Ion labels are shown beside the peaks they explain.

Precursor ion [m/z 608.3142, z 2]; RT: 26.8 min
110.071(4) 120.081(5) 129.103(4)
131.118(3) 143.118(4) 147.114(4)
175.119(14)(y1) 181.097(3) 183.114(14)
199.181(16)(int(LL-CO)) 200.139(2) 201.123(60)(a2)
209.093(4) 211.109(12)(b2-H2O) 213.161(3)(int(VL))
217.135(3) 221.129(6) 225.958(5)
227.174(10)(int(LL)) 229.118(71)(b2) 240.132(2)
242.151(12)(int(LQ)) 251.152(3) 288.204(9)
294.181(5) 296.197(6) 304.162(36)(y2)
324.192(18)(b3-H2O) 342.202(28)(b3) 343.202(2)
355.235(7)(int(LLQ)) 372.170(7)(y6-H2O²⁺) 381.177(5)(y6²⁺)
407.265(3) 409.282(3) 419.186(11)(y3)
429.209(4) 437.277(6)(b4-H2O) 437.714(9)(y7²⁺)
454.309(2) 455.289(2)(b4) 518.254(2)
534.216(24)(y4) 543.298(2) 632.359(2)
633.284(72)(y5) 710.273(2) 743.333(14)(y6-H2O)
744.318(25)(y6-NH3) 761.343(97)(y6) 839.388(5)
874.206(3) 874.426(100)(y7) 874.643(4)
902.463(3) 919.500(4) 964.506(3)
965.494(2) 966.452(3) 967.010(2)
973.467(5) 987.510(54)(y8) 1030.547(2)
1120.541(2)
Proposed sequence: EVLLQVDDER
Estimated probability: 50%
Next best: EVILQVDDER (50%)
Precursor neutral mass: 1214.614 Da

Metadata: Organism of origin: Scophthalmus maximus. Sample conditions: material: liver lipid droplets; time: 48 hours post-injection; treatment: PBS injection (control). Digestion was done with trypsin. Fragmentation by HCD; spectra measured on Q Exactive HF.